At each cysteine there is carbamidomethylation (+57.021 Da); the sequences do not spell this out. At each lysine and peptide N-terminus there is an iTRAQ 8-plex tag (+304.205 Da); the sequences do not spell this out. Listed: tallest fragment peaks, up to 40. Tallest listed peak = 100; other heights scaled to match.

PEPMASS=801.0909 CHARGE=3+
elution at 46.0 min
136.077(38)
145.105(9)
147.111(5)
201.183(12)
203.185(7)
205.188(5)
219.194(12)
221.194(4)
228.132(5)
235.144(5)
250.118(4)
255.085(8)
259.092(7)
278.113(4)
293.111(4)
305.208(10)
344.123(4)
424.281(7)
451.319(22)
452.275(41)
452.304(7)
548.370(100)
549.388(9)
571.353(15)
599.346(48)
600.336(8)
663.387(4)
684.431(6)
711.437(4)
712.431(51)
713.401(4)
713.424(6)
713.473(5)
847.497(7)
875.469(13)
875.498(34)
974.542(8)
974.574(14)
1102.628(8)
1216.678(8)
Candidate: FFIYVQNYEETDPK [99%]
PTMs: only the fixed ones; Mass error: +1.9 ppm; Explained intensity: 77%; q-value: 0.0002; Source protein: Guanosine nucleotide diphosphate dissociation inhibitor (Ahy_B03g062363, A0A444ZU42); Position in protein: 155-168; Taxon: Arachis hypogaea
Annotation: 451.319 [y1], 548.370 [y2], 663.387 [y3], 452.275 [b1], 599.346 [b2], 712.431 [b3], 875.498 [b4], 974.574 [b5], 1102.628 [b6], 1216.678 [b7], 875.469 [y5-H2O], 424.281 [a1], 571.353 [a2], 684.431 [a3], 847.497 [a4], 228.132 [VQ internal], 250.118 [NY-CO internal], 259.092 [EE internal], 278.113 [NY internal], 293.111 [YE internal], 136.077 [Imm-Y]

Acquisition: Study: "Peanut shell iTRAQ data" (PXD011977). Material from Arachis hypogaea was analysed. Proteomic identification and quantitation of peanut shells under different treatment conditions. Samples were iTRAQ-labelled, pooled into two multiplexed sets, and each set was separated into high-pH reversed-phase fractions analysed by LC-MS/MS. Conditions of this sample: run type: fraction series; material: shell; extract: high-pH reversed-phase peptide fraction; itraq channels: mixed treatment conditions. Proteolysis: trypsin. What were the spectra measured on? TripleTOF 5600.